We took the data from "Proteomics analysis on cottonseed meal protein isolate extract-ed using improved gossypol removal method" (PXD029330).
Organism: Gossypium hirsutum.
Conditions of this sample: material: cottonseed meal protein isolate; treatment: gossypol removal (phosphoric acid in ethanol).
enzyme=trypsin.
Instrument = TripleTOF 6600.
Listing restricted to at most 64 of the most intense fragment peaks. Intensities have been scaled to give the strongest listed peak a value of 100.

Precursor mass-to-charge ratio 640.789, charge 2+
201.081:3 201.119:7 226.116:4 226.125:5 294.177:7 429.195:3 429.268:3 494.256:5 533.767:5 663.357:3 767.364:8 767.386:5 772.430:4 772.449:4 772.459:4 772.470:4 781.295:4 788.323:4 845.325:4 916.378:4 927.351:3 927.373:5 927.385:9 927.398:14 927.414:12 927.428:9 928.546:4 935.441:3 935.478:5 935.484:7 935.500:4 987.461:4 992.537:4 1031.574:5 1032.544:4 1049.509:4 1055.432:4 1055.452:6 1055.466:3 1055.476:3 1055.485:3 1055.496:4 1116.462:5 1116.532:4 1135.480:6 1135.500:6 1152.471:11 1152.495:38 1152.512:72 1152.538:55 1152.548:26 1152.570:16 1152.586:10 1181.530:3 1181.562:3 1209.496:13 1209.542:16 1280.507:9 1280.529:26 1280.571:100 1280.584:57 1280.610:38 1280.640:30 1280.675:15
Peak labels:
mz,ion
226.116,b3
294.177,y2
494.256,y4
767.386,y6
916.378,b8
927.414,y7
1055.466,y8
1116.462,b10-H2O
1135.500,y9-NH3
1152.512,y9
1209.542,y10
1280.571,parent
Peptide call: AGPQC[+57.0215]LC[+57.0215]EAFK
Posterior probability: 99%
Modified residues: carbamidomethylation on C5 and carbamidomethylation on C7; Calculated mass: 1279.5689 Da; Explained intensity: 31%; Backbone bonds with an ion: 8 of 10; Observed mass: 1279.563 Da